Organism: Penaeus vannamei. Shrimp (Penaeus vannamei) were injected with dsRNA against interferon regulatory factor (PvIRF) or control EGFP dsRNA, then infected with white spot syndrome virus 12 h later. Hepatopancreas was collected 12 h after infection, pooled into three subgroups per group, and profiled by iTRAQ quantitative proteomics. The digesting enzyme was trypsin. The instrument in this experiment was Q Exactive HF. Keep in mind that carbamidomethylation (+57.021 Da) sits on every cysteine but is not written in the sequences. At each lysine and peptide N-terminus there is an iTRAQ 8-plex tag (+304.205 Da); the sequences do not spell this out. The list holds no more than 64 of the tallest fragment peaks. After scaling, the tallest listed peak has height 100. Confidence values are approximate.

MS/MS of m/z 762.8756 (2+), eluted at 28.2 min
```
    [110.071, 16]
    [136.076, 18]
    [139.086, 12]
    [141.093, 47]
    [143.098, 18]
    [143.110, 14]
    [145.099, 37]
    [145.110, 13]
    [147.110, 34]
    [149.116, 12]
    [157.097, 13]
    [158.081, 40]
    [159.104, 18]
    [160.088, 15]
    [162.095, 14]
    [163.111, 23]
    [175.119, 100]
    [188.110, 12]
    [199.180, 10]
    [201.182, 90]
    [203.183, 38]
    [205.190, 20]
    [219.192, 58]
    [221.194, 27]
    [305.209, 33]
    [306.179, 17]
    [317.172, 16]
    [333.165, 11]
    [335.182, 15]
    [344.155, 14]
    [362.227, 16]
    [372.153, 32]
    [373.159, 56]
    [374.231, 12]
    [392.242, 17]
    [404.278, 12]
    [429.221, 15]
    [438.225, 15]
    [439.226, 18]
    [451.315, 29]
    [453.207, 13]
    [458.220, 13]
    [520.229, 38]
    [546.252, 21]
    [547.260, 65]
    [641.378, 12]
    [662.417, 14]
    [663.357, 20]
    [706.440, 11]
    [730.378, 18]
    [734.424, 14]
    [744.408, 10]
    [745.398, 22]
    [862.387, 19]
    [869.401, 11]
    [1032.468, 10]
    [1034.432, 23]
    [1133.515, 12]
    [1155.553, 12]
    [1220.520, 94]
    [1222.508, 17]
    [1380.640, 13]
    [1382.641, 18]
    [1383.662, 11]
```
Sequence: STYSVTEYDR
Confidence: 80%
Close rivals: other (confidence 20%)
Fragment matches:
- 136.076: imm Y
- 175.119: y1
- 392.242: b1
- 453.207: y3
- 869.401: y7
- 1032.468: y8
- 1133.515: y9